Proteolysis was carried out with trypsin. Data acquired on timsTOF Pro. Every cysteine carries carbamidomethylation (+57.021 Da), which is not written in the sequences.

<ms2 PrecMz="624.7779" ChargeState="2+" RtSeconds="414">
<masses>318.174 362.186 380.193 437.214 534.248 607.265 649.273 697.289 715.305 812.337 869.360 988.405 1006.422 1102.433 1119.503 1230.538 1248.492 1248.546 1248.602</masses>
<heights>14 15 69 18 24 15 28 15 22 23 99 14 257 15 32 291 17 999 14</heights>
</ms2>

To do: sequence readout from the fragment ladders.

The precursor at m/z 624.7779 with charge 2+ has a neutral mass of 1247.541 Da.

Take water plus a proton (19.018) as the start and read the y series from the C-terminus:
y 318.174: +299.156 = perhaps L/I + W (order unknown)
y 534.248: +216.074 = perhaps D + T, or E + S (order unknown)
y 649.273: +115.025 = D
y 812.337: +163.064 = Y
y 869.360: +57.023 = G
y 1006.422: +137.062 = H
y 1119.503: +113.081 = L/I
Difference between MH+ and the last y ion: 129.05 = E

From a start of one proton (1.007), the b ions read from the N-terminal end:
b 380.193: +379.186 = a stretch of undetermined residues
b 437.214: +57.021 = G
b 715.305: +278.091 = perhaps D + Y, or F + M, or M + M(+15.99) (order unknown)
b 988.405: +273.100 = perhaps C(+57.02) + L/I, or S + W (order unknown)
b 1102.433: +114.028 = N
Beyond the last b ion, up to the whole peptide (MH+, less water): 128.10 = K

Given the precursor mass, the b ion at 988.405 and the y ion at 318.174 break bonds that are 57.02 apart: G

These singly charged ions give only part of the sequence: ELHGYD[216.074 Da]GNK. Each L may be isoleucine.

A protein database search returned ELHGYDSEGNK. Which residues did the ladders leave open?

The gap of 216.074 is SE, calculated 216.075.
The peptide's calculated mass is 1247.542 Da.

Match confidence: near certain, 99%
Assigned peaks: 318.174: y3, 362.186: b3-H2O, 380.193: b3, 437.214: b4, 534.248: y5, 649.273: y6, 697.289: b6-H2O, 715.305: b6, 812.337: y7, 869.360: y8, 988.405: b9, 1006.422: y9, 1102.433: b10, 1119.503: y10, 1248.546: prec